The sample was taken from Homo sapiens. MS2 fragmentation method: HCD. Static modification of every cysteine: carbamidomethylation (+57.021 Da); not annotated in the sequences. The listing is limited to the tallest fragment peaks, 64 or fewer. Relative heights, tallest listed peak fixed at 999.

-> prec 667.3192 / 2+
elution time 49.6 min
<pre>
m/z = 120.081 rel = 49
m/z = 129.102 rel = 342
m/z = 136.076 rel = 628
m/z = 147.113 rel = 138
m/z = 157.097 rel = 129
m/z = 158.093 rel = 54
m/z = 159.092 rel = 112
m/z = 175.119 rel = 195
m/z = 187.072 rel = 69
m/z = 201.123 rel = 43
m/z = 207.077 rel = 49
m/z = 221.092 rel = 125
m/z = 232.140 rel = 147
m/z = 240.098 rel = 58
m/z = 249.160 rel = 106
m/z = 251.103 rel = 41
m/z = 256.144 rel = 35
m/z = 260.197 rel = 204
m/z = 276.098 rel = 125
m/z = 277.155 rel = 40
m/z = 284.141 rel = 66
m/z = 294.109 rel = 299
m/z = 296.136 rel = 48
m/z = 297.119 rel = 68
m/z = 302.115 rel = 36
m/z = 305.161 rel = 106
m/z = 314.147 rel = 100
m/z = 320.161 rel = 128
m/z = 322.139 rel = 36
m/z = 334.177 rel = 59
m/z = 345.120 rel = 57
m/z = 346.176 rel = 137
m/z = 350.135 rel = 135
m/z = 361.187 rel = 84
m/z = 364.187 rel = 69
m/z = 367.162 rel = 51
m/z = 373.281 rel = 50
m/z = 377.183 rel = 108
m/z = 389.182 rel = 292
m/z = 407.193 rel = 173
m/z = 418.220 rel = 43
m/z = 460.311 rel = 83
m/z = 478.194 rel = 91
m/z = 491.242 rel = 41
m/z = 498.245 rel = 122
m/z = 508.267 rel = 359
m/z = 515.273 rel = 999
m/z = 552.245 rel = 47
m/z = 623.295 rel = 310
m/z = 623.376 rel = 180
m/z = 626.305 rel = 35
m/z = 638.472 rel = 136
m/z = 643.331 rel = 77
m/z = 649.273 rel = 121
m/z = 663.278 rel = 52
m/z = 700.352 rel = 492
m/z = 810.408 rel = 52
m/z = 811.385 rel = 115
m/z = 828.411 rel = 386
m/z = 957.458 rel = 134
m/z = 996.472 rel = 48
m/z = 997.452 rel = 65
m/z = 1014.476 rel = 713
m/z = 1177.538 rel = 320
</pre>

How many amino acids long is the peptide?
The peptide has 11 residues.

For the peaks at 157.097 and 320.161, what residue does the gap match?
The interval measures 163.064 and matches tyrosine (Y), residue mass 163.063.

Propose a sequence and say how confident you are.
(carb)-LYGEQGQPWGR
Chance of being right: 99%

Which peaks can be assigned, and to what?
129.102 (a1+) | 136.076 (imm Y) | 157.097 (b1+) | 158.093 (y1-NH3+) | 159.092 (imm W) | 175.119 (y1+) | 187.072 (int GE) | 221.092 (int YG) | 232.140 (y2+) | 256.144 (int PW-CO) | 284.141 (int PW) | 314.147 (int QGQ) | 320.161 (b2+) | 350.135 (int YGE) | 377.183 (b3+) | 418.220 (y3+) | 478.194 (int YGEQ) | 498.245 (y4-NH3+) | 515.273 (y4+) | 626.305 (y5-NH3+) | 643.331 (y5+) | 700.352 (y6+) | 811.385 (y7-NH3+) | 828.411 (y7+) | 957.458 (y8+) | 996.472 (y9-H2O+) | 997.452 (y9-NH3+) | 1014.476 (y9+) | 1177.538 (y10+)